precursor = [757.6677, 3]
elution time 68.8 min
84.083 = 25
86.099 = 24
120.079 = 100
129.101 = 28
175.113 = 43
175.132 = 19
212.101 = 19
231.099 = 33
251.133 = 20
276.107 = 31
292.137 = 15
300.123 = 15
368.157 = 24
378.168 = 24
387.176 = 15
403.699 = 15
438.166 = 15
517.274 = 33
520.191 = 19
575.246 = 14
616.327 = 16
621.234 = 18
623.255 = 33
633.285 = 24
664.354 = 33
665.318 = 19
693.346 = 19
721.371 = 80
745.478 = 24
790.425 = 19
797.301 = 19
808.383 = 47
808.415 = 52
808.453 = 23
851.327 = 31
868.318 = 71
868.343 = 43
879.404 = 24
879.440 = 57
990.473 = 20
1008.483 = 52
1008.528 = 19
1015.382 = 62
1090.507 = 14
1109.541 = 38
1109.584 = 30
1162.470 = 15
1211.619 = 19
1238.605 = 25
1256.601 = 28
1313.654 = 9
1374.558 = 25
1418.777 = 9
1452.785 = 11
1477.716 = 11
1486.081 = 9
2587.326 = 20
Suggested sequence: M[Oxidation]QENYDAFFTEASGFLNDR (secure)
Modified residues: oxidation on M1; Molecular formula: C99H139N25O35S; Monoisotopic mass: 2269.9586 Da; Mass error: +10.0 ppm; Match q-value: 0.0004; Species: Helicobacter pylori; Precursor neutral mass: 2269.981 Da; Residues whose order the peaks leave open: M1-Q2, E3-A7, L16-R19
Assigned peaks: 120.079 [immonium F] | 721.371 [y6] | 868.318 [b7] | 1015.382 [b8] | 879.440 [y8] | 1008.483 [y9] | 808.383 [y7] | 1109.541 [y10] | 231.099 [int(TE)] | 517.274 [y4] | 664.354 [y5] | 276.107 [b2] | 1256.601 [y11] | 1238.605 [y11-H2O] | 1374.558 [b11-H2O] | 86.099 [immonium L/I] | 378.168 [int(FTE)] | 990.473 [y9-H2O] | 693.346 [y12-H2O++] | 1162.470 [b9]

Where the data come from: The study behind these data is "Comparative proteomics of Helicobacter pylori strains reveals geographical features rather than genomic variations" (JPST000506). The sample: organism: Helicobacter pylori. Digested with trypsin.